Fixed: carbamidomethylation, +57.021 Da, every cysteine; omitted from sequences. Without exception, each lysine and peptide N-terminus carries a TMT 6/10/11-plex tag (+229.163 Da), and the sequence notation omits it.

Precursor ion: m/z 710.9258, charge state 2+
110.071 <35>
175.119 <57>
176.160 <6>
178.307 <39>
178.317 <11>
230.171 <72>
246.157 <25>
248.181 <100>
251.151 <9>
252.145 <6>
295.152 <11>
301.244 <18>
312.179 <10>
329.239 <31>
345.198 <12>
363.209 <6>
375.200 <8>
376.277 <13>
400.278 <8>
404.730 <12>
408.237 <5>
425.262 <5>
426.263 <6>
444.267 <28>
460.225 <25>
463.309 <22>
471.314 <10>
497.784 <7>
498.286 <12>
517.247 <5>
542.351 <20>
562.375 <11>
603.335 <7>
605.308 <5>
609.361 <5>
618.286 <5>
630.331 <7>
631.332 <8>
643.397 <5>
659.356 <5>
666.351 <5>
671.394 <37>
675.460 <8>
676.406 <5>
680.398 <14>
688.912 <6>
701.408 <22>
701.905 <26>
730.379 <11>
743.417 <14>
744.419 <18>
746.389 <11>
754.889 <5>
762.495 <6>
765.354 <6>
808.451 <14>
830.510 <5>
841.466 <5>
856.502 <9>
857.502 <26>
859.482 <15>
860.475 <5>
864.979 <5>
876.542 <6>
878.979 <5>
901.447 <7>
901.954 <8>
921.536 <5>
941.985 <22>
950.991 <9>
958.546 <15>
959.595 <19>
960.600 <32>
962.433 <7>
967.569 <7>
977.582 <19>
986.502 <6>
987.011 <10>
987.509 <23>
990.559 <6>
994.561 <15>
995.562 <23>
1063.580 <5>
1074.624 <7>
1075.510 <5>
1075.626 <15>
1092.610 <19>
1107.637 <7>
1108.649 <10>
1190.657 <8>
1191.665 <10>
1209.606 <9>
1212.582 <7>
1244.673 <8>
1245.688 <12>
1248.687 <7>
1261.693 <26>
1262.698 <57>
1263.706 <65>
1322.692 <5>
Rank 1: VDTNSLVSK
ID confidence: 99%
Molecular formula: C56[13C]8H111N13[15N]2O20
Precursor error: +2.2 ppm
Backbone bonds with an ion: 8 of 8
Residues whose order the peaks leave open: none
What each peak is:
376.277,y(1) +K
463.309,y(2) +S
562.375,y(3) +V
675.460,y(4) +L
762.495,y(5) +S
876.542,y(6) +N
977.582,y(7) +T
1092.610,y(8) +D
329.239,b(1) +V
444.267,b(2) +D
659.356,b(4) +TN
746.389,b(5) +S
859.482,b(6) +L
958.546,b(7) +V
841.466,b(6)-H2O
301.244,a(1)
230.171,whole tag

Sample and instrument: Derived from Arabidopsis thaliana. Enzymatic digestion was performed using trypsin. Tandem mass spectra were obtained on Orbitrap Fusion Lumos by means of HCD fragmentation.